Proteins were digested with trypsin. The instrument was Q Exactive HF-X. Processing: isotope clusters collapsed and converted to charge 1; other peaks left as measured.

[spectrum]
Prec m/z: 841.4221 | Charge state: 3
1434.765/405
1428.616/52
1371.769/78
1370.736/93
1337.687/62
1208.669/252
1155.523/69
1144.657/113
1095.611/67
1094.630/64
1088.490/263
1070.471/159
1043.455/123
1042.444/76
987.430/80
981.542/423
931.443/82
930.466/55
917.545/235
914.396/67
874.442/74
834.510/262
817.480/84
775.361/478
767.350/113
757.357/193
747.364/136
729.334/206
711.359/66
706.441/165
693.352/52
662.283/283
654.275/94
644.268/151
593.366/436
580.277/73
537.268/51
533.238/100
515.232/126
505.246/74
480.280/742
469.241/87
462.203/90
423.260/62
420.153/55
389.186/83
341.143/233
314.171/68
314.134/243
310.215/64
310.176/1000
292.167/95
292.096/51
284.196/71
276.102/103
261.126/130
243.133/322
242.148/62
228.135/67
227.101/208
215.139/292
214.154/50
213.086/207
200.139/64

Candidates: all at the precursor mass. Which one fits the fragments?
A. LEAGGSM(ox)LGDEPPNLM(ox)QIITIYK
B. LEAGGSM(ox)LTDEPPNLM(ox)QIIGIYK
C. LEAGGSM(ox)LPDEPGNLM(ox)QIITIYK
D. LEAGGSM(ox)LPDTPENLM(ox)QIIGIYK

Candidate D, LEAGGSM(ox)LPDTPENLM(ox)QIIGIYK. Matched b and y ions: 7 for A, 15 for B, 8 for C and 18 for D.

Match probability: 0.99
Peak identities:
  310.176 y2
  480.280 y4
  775.361 b8
  593.366 y5
  981.542 y8
  1434.765 y12
  243.133 b2
  215.139 a2
  662.283 b7
  1088.490 b11
  834.510 y7
  1208.669 y10
  314.134 internal PDT
  917.545 y8-CH4SO
  341.143 internal PEN
  227.101 internal PE
  213.086 internal PD
  757.357 b8-H2O
  706.441 y6
  1070.471 b11-H2O
  644.268 b7-H2O
  747.364 a8
  261.126 internal M(ox)L
  276.102 internal M(ox)Q
  292.167 y2-H2O
  654.275 internal PDTPEN
  817.480 y7-NH3
  389.186 internal LM(ox)Q
  987.430 b10
  874.442 y15++
  284.196 internal IIG
  314.171 b3
  228.135 internal NL
  1094.630 y9
  200.139 internal NL-CO
  242.148 internal QI
  423.260 y3
  1428.616 b14
  292.096 internal GSM(ox)
  214.154 internal QI-CO